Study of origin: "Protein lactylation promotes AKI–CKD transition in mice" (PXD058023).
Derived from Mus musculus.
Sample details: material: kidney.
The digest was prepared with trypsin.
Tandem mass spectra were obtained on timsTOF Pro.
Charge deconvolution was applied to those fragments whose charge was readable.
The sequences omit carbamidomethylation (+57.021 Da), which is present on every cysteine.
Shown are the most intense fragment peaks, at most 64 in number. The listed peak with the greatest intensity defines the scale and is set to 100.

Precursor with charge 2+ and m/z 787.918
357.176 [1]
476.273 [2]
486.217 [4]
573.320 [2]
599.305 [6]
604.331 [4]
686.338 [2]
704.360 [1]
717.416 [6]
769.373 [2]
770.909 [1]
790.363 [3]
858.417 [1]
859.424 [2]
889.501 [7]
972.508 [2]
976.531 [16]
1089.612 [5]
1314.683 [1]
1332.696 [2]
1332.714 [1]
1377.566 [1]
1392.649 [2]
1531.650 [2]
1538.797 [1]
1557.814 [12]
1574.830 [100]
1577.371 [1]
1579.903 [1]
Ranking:
1. LENELSTALQDK[hydroxyisobutyryl]K, probable
Mods: hydroxyisobutyrylation on K12; Elemental formula: C67H115N17O26; Monoisotopic mass: 1573.8199 Da; Explained intensity: 84%; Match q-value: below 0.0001; Protein: Nuclear mitotic apparatus protein 1 (Numa1, E9Q7G0); Protein positions: 360-372; Observed mass: 1573.821 Da
Marked peaks: 357.176 is b3 | 476.273 is y3 | 486.217 is b4 | 599.305 is b5 | 604.331 is y4 | 686.338 is b6 | 717.416 is y5 | 769.373 is b7-H2O | 858.417 is b8 | 889.501 is y7 | 976.531 is y8 | 1089.612 is y9 | 1314.683 is y11-H2O | 1332.696 is y11 | 1574.830 is parent